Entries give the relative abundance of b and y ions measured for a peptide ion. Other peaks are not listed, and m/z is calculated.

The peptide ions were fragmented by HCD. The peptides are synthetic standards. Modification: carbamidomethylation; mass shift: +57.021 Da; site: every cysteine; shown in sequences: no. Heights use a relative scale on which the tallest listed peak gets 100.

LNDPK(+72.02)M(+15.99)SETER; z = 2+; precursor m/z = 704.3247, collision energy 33
[533.25,100] "y(8)^2+"
[1065.49,72] "y(8)"
[768.32,37] "y(6)"
[621.28,36] "y(5)"
[640.33,34] "b(5)"
[175.12,31] "y(1)"
[228.13,24] "b(2)"
[1180.52,24] "y(9)"
[343.16,20] "b(3)"
[968.44,16] "y(7)"
[590.76,14] "y(9)^2+"
[405.21,12] "y(3)"
[534.25,9] "y(4)"
[304.16,9] "y(2)"
[484.72,7] "y(7)^2+"
[1294.56,3] "y(10)"
[440.21,2] "b(4)"
[647.78,2] "y(10)^2+"
[787.37,2] "b(6)"

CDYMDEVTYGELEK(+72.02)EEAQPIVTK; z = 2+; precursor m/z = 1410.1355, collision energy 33
[557.37,100] "y(5)"
[248.16,33] "y(2)"
[347.23,31] "y(3)"
[756.46,22] "y(7)"
[885.50,17] "y(8)"
[1642.85,17] "y(14)"
[1214.66,15] "y(10)"
[1805.92,12] "y(15)"
[1014.55,12] "y(9)"
[1456.79,11] "y(12)"
[147.11,11] "y(1)"
[685.42,9] "y(6)"

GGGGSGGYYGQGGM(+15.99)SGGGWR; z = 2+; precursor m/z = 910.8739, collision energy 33
[1065.45,100] "y(11)"
[880.37,70] "y(9)"
[1228.52,60] "y(12)"
[619.29,37] "y(6)"
[175.12,31] "y(1)"
[532.26,29] "y(5)"
[1008.43,21] "y(10)"
[823.35,18] "y(8)"
[475.24,14] "y(4)"
[316.13,13] "b(5)"
[1391.58,12] "y(13)"
[1505.62,10] "y(15)"
[1448.60,10] "y(14)"
[229.09,10] "b(4)"
[593.23,9] "b(8)"
[418.22,9] "y(3)"
[430.17,7] "b(7)"
[361.20,6] "y(2)"
[766.33,6] "y(7)"
[756.29,5] "b(9)"
[172.07,5] "b(3)"
[373.15,4] "b(6)"
[614.76,4] "y(12)^2+"
[115.05,3] "b(2)"
[941.37,2] "b(11)"
[813.32,2] "b(10)"
[1592.65,2] "y(16)"
[533.23,1] "y(11)^2+"
[753.31,1] "y(15)^2+"
[504.72,1] "y(10)^2+"
[1202.45,1] "b(14)"
[853.85,1] "y(18)^2+"

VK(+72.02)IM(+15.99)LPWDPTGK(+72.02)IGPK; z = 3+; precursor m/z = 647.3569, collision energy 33
[869.51,100] "y(8)"
[635.33,89] "b(10)^2+"
[435.26,46] "y(8)^2+"
[560.31,39] "b(4)"
[772.46,37] "y(7)"
[671.41,32] "y(6)"
[673.40,30] "b(5)"
[300.19,24] "b(2)"
[413.28,22] "b(3)"
[984.54,18] "y(9)"
[414.27,17] "y(4)"
[301.19,16] "y(3)"
[244.17,9] "y(2)"
[147.11,7] "y(1)"
[280.66,6] "b(4)^2+"
[1170.62,5] "y(10)"

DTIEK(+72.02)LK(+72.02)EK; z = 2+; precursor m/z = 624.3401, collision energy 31
[918.51,100] "y(6)"
[789.47,63] "y(5)"
[217.08,61] "b(2)"
[476.27,59] "y(3)"
[589.36,54] "y(4)"
[147.11,53] "y(1)"
[1031.60,36] "y(7)"
[330.17,33] "b(3)"
[276.16,24] "y(2)"
[459.21,12] "b(4)"
[659.32,8] "b(5)"
[516.30,8] "y(7)^2+"
[772.41,6] "b(6)"
[395.24,4] "y(5)^2+"
[459.76,2] "y(6)^2+"
[972.52,2] "b(7)"
[566.83,1] "y(8)^2+"

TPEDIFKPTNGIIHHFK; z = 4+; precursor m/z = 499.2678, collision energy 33
[147.11,100] "y(1)"
[556.31,41] "y(14)^3+"
[582.32,30] "y(10)^2+"
[199.11,24] "b(2)"
[431.24,20] "y(3)"
[431.25,20] "y(11)^3+"
[681.38,18] "y(5)"
[568.30,17] "y(4)"
[1163.63,16] "y(10)"
[388.55,12] "y(10)^3+"
[851.49,11] "y(7)"
[533.79,11] "y(9)^2+"
[294.18,10] "y(2)"
[443.18,10] "b(4)"
[833.96,8] "y(14)^2+"
[646.37,7] "y(11)^2+"
[965.53,6] "y(8)"
[776.44,6] "y(13)^2+"
[556.26,5] "b(5)"
[631.67,5] "y(16)^3+"
[1066.58,4] "y(9)"
[284.65,4] "y(4)^2+"
[341.20,4] "y(5)^2+"
[719.90,3] "y(12)^2+"
[483.27,3] "y(8)^2+"
[599.32,3] "y(15)^3+"
[898.48,3] "y(15)^2+"
[216.12,2] "y(3)^2+"

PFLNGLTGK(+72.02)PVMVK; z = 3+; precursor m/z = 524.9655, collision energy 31
[573.34,100] "y(5)"
[377.22,22] "y(3)"
[529.28,21] "b(5)"
[830.48,21] "y(7)"
[147.11,19] "y(1)"
[245.13,16] "b(2)"
[287.18,14] "y(5)^2+"
[476.29,14] "y(4)"
[246.18,12] "y(2)"
[931.53,12] "y(8)"
[358.21,11] "b(3)"
[642.36,7] "b(6)"
[472.26,6] "b(4)"
[387.23,6] "y(6)^2+"
[773.46,6] "y(6)"
[466.27,5] "y(8)^2+"
[743.41,2] "b(7)"
[415.74,2] "y(7)^2+"
[598.84,1] "b(11)^2+"
[1000.55,1] "b(9)"
[1215.68,1] "y(11)"
[500.78,1] "b(9)^2+"
[664.36,1] "b(12)^2+"
[551.32,1] "y(10)^2+"
[1196.67,1] "b(11)"

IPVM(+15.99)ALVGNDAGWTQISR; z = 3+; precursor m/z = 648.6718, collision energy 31
[175.12,100] "y(1)"
[847.44,91] "y(7)"
[641.37,78] "b(6)"
[604.34,60] "y(5)"
[262.15,60] "y(2)"
[790.42,47] "y(6)"
[503.29,45] "y(4)"
[740.44,35] "b(7)"
[528.29,30] "b(5)"
[211.14,17] "b(2)"
[459.74,17] "y(8)^2+"
[424.22,16] "y(7)^2+"
[1026.53,15] "b(10)"
[911.50,10] "b(9)"
[1154.59,10] "b(12)"
[1097.57,8] "b(11)"
[310.21,7] "b(3)"
[817.90,7] "y(15)^2+"
[652.32,7] "y(12)^2+"
[797.46,7] "b(8)"
[1033.51,4] "y(9)"
[1204.57,4] "y(11)"
[395.71,2] "y(6)^2+"
[1487.76,2] "y(14)"
[457.25,1] "b(4)"

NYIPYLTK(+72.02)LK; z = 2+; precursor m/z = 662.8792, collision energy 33
[934.56,100] "y(7)"
[278.11,49] "b(2)"
[391.20,37] "b(3)"
[561.36,15] "y(4)"
[674.44,12] "y(5)"
[460.31,12] "y(3)"
[147.11,11] "y(1)"
[467.78,10] "y(7)^2+"
[837.51,9] "y(6)"
[1047.64,9] "y(8)"
[260.20,5] "y(2)"

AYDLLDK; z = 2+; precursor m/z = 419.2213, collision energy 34
[262.14,100] "y(2)"
[603.33,74] "y(5)"
[375.22,55] "y(3)"
[147.11,51] "y(1)"
[488.31,31] "y(4)"
[235.11,26] "b(2)"
[766.40,14] "y(6)"
[350.13,14] "b(3)"

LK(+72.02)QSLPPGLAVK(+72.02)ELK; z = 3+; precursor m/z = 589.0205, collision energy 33
[562.34,100] "y(10)^2+"
[1026.62,93] "y(9)"
[589.36,49] "y(4)"
[314.21,43] "b(2)"
[759.46,38] "y(6)"
[929.57,37] "y(8)"
[529.30,34] "b(4)"
[642.38,31] "b(5)"
[513.81,29] "y(9)^2+"
[688.42,26] "y(5)"
[442.27,25] "b(3)"
[260.20,18] "y(2)"
[147.11,16] "y(1)"
[872.55,10] "y(7)"
[1123.67,10] "y(10)"
[893.51,8] "b(8)"
[389.24,7] "y(3)"
[739.43,3] "b(6)"
[380.23,3] "y(6)^2+"
[370.22,2] "b(6)^2+"
[447.26,2] "b(8)^2+"
[344.72,2] "y(5)^2+"
[836.49,2] "b(7)"
[539.32,2] "b(10)^2+"
[503.80,1] "b(9)^2+"
[321.69,1] "b(5)^2+"
[1006.59,1] "b(9)"

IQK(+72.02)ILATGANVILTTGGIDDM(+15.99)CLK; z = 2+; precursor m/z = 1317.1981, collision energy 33
[442.27,100] "b(3)"
[555.35,22] "b(4)"
[242.15,18] "b(2)"
[1024.44,8] "y(9)"
[1181.69,7] "b(11)"

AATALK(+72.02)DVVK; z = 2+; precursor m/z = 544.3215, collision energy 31
[773.48,100] "y(6)"
[660.39,79] "y(5)"
[844.51,63] "y(7)"
[143.08,49] "b(2)"
[147.11,41] "y(1)"
[945.56,40] "y(8)"
[244.13,34] "b(3)"
[460.28,28] "y(4)"
[387.24,24] "y(6)^2+"
[246.18,18] "y(2)"
[422.76,15] "y(7)^2+"
[473.28,12] "y(8)^2+"
[345.25,12] "y(3)"
[315.17,8] "b(4)"
[1016.60,3] "y(9)"
[628.37,3] "b(6)"
[428.25,2] "b(5)"
[842.46,1] "b(8)"
[330.70,1] "y(5)^2+"
[743.39,1] "b(7)"
[941.53,1] "b(9)"
[421.73,1] "b(8)^2+"